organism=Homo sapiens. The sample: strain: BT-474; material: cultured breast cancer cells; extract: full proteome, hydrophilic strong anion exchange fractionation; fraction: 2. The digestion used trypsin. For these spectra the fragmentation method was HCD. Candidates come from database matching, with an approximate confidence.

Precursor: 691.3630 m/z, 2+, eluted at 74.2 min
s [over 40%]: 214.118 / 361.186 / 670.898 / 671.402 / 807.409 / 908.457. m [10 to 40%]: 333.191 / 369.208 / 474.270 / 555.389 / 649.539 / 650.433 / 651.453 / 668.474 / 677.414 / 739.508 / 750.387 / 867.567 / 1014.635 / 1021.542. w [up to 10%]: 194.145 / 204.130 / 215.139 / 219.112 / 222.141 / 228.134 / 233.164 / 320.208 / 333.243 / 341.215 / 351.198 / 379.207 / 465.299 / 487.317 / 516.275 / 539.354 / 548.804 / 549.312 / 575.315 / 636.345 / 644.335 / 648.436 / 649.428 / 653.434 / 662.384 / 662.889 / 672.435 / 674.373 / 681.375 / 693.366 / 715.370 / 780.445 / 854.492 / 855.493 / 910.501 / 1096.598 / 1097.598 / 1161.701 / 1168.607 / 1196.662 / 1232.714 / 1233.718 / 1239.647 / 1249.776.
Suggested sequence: (+43.01)-VAFITGGGSGIGFR (almost certain, 99%)
Elemental formula: C62H96N18O18
Theoretical neutral mass: 1380.7150 Da
Intensity explained: 48%
Bonds covered: 10 of 13
Order not fixed by the main ion series: G10-I11, G12-R14
What each peak is: 379.207 is y3, 549.312 is y5, 636.345 is y6, 693.366 is y7, 750.387 is y8, 807.409 is y9, 908.457 is y10, 1021.542 is y11, 1168.607 is y12, 1239.647 is y13, 214.118 is b2, 361.186 is b3, 474.270 is b4, 575.315 is b5, 333.191 is a3, 215.139 is IT internal, 219.112 is AF internal, 228.134 is GIG internal